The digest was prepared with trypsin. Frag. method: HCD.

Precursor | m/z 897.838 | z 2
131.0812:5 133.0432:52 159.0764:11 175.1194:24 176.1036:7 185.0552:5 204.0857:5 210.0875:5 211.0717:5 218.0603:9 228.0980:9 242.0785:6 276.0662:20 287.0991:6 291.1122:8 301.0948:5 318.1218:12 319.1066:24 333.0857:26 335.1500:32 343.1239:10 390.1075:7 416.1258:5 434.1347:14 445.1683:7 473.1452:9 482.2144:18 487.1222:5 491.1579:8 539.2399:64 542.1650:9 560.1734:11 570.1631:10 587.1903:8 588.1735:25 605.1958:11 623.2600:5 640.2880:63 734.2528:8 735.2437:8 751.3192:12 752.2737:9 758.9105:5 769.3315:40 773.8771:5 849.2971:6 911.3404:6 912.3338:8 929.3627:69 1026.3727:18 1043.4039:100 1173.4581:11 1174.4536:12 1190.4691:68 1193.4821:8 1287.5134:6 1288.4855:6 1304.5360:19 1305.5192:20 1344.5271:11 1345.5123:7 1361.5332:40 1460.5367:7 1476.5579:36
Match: TGC[Carbamidomethyl]DGNFNC[Carbamidomethyl]ETGFC[Carbamidomethyl]R (firm, 99%)
Mods: carbamidomethylation on C3, carbamidomethylation on C9 and carbamidomethylation on C14
Elemental formula: C70H103N23O27S3
Theoretical neutral mass: 1793.6556 Da
Share of listed intensity explained: 86%
Neutral mass: 1793.661 Da
Annotated peaks: 131.08 (a2), 133.04 (C(cam) immonium), 159.08 (b2), 175.12 (y1), 218.06 (GC[Carbamidomethyl] internal), 276.07 (C[Carbamidomethyl]D internal), 287.10 (DGN internal), 291.11 (a3), 301.09 (b3-H2O), 318.12 (y2-NH3), 319.11 (b3), 333.09 (GC[Carbamidomethyl]D internal), 335.15 (y2), 390.11 (GC[Carbamidomethyl]DG internal), 416.13 (b4-H2O), 434.13 (b4), 473.15 (b5-H2O), 482.21 (y3), 491.16 (b5), 539.24 (y4), 587.19 (b6-H2O), 588.17 (b6-NH3), 605.20 (b6), 623.26 (y5-NH3), 640.29 (y5), 734.25 (b7-H2O), 735.24 (b7-NH3), 751.32 (y6-H2O), 752.27 (b7), 769.33 (y6), 849.30 (b8-NH3), 911.34 (y7-H2O), 912.33 (y7-NH3), 929.36 (y7), 1026.37 (y8-NH3), 1043.40 (y8), 1173.46 (y9-NH3), 1174.45 (y9-NH3 iso1), 1190.47 (y9), 1304.54 (y10), 1344.53 (y11-NH3), 1361.53 (y11), 1460.54 (b13), 1476.56 (y12)